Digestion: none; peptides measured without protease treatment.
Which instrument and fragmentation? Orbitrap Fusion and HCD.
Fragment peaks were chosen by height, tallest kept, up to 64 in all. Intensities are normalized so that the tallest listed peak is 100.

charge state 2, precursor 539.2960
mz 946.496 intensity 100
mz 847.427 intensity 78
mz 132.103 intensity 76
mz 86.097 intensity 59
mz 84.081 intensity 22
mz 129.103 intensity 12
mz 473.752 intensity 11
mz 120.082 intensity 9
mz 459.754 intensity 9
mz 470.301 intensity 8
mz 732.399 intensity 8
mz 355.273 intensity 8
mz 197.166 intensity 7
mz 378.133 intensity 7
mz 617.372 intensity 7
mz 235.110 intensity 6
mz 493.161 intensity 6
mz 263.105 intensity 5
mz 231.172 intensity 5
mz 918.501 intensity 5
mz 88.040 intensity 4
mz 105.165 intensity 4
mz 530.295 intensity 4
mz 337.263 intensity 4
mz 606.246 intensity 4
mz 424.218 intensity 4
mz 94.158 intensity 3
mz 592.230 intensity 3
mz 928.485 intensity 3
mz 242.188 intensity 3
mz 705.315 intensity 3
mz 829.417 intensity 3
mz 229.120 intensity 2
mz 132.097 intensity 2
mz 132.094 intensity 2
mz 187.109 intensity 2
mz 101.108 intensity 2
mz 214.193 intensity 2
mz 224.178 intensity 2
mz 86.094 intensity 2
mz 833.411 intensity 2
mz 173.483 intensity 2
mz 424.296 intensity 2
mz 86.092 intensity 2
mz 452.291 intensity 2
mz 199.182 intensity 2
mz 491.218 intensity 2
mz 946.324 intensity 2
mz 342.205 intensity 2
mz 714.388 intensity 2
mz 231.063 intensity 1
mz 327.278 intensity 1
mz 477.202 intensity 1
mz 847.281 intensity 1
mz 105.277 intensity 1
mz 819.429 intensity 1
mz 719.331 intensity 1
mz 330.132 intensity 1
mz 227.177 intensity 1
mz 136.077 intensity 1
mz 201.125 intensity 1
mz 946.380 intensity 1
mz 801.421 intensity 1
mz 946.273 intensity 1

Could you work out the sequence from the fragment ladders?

Precursor m/z 539.2960, charge 2+, neutral mass 1076.577 Da.

b-ion ladder, read starting at the N-terminus, from a single proton (1.007):
b2 242.188: +241.181 = possibly K + L/I
b3 355.273: +113.085 = L/I
b4 470.301: +115.028 = D
b5 617.372: +147.071 = F
b6 732.399: +115.027 = D
b7 847.427: +115.028 = D
b8 946.496: +99.069 = V
The gap from the last b ion to the whole peptide (MH+, less water) is 113.08, which corresponds to L/I

The steps fix {241.181}LDFDDVL, where a mass stands for residues that they leave open. L = Leu or Ile.

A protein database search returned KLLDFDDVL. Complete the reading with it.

241.181 Da is KL, whose residues add up to 241.179.
Calculated mass 1076.575 Da; observed 1076.577 Da.

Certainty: firm, 99%
Matched peaks: 132.103 y1 | 231.172 y2 | 242.188 b2 | 355.273 b3 | 470.301 b4 | 617.372 b5 | 732.399 b6 | 847.427 b7 | 424.218 b7++ | 946.496 b8 | 473.752 b8++ | 705.315 y6-H2O | 224.178 b2-H2O | 337.263 b3-H2O | 452.291 b4-H2O | 714.388 b6-H2O | 829.417 b7-H2O | 928.485 b8-H2O | 101.108 a1 | 214.193 a2 | 327.278 a3 | 819.429 a7 | 918.501 a8 | 530.295 parent-H2O++ | 199.182 internal LL-CO | 201.125 internal LD-CO | 227.177 internal LL | 229.120 internal LD | 231.063 internal DD | 235.110 internal DF-CO | 263.105 internal DF | 330.132 internal DDV | 342.205 internal LLD | 378.133 internal DFD | 477.202 internal FDDV | 491.218 internal LDFD | 493.161 internal DFDD | 84.081 Imm-K-NH3 | 86.097 Imm-L/I | 88.040 Imm-D | 120.082 Imm-F